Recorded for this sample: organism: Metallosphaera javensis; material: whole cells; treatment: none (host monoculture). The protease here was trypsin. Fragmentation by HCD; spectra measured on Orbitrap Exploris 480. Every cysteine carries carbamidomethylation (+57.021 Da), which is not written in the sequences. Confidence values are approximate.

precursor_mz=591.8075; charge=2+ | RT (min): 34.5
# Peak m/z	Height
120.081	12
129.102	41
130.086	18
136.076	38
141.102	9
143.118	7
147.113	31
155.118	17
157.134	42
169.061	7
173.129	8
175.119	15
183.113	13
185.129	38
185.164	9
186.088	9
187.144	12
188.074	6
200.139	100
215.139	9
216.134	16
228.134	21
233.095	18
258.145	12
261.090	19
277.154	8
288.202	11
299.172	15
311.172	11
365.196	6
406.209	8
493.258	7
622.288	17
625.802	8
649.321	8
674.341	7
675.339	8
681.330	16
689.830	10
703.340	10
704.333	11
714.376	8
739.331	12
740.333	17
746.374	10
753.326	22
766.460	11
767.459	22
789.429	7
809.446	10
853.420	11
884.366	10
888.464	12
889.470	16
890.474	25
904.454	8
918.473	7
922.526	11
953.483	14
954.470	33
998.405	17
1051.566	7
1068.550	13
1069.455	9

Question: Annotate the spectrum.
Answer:
y(1)-H2O	129.102
y(1)-NH3	130.086
immonium Y	136.076
y(1)	147.113
a(2)	233.095
y(2)-H2O	258.145
b(2)	261.090
y(6)	809.446
y(7)	922.526
y(8)	1051.566

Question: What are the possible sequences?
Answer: MELKEYLEK (prob. 99%)

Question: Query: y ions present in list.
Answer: y1, y6, y7 and y8.

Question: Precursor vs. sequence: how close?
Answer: From the calculated m/z, 591.8074, an error of +0.2 ppm follows.

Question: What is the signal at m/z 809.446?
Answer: The ion y(6) accounts for m/z 809.446: the last 6 residues (KEYLEK), charge 1+.